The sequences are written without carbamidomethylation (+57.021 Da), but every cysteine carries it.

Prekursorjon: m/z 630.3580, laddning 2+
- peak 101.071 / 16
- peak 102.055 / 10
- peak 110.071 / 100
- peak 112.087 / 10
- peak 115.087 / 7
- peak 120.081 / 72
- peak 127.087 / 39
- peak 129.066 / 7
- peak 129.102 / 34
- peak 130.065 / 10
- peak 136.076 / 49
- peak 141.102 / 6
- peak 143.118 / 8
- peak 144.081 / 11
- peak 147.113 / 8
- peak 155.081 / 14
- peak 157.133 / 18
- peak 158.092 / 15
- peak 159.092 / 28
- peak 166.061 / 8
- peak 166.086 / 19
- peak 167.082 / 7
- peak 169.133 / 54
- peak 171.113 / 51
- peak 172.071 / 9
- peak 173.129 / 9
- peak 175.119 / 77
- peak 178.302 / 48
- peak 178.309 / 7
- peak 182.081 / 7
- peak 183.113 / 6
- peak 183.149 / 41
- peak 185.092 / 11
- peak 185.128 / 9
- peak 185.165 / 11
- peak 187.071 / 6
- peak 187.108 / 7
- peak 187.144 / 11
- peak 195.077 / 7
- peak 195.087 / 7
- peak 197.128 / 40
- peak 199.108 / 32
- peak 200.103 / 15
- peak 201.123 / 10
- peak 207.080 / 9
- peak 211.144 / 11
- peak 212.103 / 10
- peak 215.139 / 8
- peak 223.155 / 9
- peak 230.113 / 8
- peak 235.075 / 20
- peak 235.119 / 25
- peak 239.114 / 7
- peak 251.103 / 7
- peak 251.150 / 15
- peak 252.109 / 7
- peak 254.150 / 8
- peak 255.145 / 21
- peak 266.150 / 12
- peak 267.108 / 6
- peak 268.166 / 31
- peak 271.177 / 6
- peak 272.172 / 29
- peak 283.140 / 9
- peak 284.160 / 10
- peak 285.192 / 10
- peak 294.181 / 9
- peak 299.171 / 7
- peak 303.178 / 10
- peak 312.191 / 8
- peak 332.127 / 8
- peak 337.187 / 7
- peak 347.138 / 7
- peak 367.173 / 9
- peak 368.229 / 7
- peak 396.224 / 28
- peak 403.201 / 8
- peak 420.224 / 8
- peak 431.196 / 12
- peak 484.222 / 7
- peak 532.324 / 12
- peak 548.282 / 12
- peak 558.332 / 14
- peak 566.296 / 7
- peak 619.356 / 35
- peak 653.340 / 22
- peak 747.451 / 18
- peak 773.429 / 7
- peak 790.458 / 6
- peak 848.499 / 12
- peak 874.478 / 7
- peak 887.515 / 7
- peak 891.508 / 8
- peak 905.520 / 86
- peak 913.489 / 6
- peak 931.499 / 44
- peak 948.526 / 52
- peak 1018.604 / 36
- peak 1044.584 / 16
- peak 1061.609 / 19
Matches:
1) TPIGTK[Carbamyl]SFIPR	0.90
PTMs: carbamylation on K6
Formula: C57H94N16O16
Theoretical neutral mass: 1258.7034 Da
Intensity explained: 31%
Bond coverage: 8 of 10
Taxon: Scylla paramamosain
Precursor neutral mass: 1258.701 Da
Identified fragments: immonium R-NH3 112.087, immonium F 120.081, y1-NH3 158.092, a2 171.113, y1 175.119, b2 199.108, y2-NH3 255.145, int. PIG 268.166, y2 272.172, b3-H2O 294.181, b3 312.191, y3-NH3 368.229, y4 532.324, y5 619.356, y6-NH3 773.429, y6 790.458, y7-NH3 874.478, y7 891.508, y8-NH3 931.499, y8 948.526, y9-NH3 1044.584, y9 1061.609

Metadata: The sample is from Scylla paramamosain. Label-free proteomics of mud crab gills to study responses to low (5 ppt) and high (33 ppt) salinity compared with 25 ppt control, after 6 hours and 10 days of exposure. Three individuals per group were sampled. enzyme=trypsin. Instrument: Orbitrap Fusion Lumos, HCD.